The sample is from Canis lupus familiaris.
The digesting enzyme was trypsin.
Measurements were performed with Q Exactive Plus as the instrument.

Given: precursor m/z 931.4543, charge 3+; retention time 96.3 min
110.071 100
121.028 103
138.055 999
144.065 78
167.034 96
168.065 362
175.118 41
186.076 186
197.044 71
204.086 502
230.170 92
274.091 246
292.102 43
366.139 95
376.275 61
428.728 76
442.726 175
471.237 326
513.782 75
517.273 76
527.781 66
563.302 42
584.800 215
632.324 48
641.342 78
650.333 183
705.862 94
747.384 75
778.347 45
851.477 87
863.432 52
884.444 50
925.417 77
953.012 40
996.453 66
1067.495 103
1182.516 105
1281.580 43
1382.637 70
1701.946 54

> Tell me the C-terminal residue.
Arginine, symbol R.

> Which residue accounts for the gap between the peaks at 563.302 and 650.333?
The gap comes to 87.031. The residue that fits is serine (S), residue mass 87.032.

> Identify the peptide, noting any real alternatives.
(+229.16)-EFGSPHGINLETVDAAFTC(+57.02)PGTSR
Probability correct: 0.99
Runners-up: none found

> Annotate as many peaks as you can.
175.118 (y1 +R), 517.273 (y5), 778.347 (y7 +TC(+57.02)), 925.417 (y8 +F), 996.453 (y9 +A), 1067.495 (y10 +A), 1182.516 (y11 +D), 1281.580 (y12 +V), 1382.637 (y13 +T), 563.302 (b3 +(+229.16)-EFG), 650.333 (b4 +S), 747.384 (b5 +P), 884.444 (b6 +H), 442.726 (b6(2+)), 471.237 (b7(2+) +G), 527.781 (b8(2+) +I), 584.800 (b9(2+) +N), 641.342 (b10(2+) +L), 705.862 (b11(2+) +E), 863.432 (b14(2+) +TVD), 632.324 (b4-H2O), 110.071 (imm H), 230.170 (tag ion)